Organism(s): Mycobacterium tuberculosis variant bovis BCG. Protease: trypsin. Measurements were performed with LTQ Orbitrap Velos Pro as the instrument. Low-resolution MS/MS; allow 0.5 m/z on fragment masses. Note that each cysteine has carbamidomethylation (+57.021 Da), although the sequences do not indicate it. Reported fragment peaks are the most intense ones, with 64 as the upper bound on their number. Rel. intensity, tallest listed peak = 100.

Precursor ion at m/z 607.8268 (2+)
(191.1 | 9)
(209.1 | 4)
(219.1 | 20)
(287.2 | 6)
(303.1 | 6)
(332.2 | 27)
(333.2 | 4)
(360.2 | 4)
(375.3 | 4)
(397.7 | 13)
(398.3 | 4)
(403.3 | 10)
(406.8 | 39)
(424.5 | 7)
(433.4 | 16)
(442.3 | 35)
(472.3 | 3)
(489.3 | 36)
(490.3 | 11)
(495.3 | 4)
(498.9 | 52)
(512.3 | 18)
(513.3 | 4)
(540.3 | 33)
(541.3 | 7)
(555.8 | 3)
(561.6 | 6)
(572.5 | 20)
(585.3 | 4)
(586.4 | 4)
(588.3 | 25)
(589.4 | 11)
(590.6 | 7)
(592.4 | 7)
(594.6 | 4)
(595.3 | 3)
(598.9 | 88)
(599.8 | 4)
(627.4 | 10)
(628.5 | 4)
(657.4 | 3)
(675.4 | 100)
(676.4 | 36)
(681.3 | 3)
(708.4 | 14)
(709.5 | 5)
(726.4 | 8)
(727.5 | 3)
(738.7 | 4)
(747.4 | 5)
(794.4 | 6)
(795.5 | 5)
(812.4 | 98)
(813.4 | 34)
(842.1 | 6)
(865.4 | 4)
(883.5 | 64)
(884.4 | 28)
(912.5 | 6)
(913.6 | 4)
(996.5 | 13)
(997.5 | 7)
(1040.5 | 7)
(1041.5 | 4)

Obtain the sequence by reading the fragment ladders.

The precursor ion at m/z 607.8268 carries charge 2+, so its neutral mass is 1213.639 Da.

y ladder (C-terminus first), start = water + proton (19.018):
y2 303.1: +284.1 = a gap that could be F + H, or H + M(+15.99), or K/Q + R
y3 489.3: +186.2 = W
y4 588.3: +99.0 = V
y5 675.4: +87.1 = S
y6 812.4: +137.0 = H
y7 883.5: +71.1 = A
y8 996.5: +113.0 = L/I
Step from the final y ion to the whole peptide (MH+): 218.1 = a gap that could be A + F, or A + M(+15.99), or M + S

b ions in order from the N-terminus, measured from a proton (1.007):
b2 219.1: +218.1 = a gap that could be A + F, or A + M(+15.99), or M + S
b3 332.2: +113.1 = L/I
b4 403.3: +71.1 = A
b5 540.3: +137.0 = H
b6 627.4: +87.1 = S
b7 726.4: +99.0 = V
b8 912.5: +186.1 = W
b9 1040.5: +128.0 = K/Q
Remaining mass between the last b ion and MH+ - H2O: 156.1 = R

The steps fix [218.1 Da]LAHSVW(K/Q)R, where a mass stands for residues that they leave open. Any L could be I.

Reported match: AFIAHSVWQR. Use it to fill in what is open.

Gap 218.1 -> AF (218.106)
The whole peptide comes to 1213.636 Da, against 1213.639 measured.

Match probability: 99%
Annotation:
191.1: a2
219.1: b2
303.1: y2
332.2: b3
375.3: a4
397.7: y6-H2O²⁺
403.3: b4
406.8: y6²⁺
433.4: y7-H2O²⁺
442.3: y7²⁺
489.3: y3
490.3: y3+i
498.9: y8²⁺
540.3: b5
541.3: b5+i
572.5: y9²⁺
588.3: y4
589.4: y4+i
598.9: precursor-H2O²⁺
627.4: b6
628.5: b6+i
657.4: y5-H2O
675.4: y5
676.4: y5+i
708.4: b7-H2O
709.5: b7-H2O+i
726.4: b7
727.5: b7+i
794.4: y6-H2O
812.4: y6
813.4: y6+i
865.4: y7-H2O
883.5: y7
884.4: y7+i
912.5: b8
913.6: b8+i
996.5: y8
997.5: y8+i
1040.5: b9
1041.5: b9+i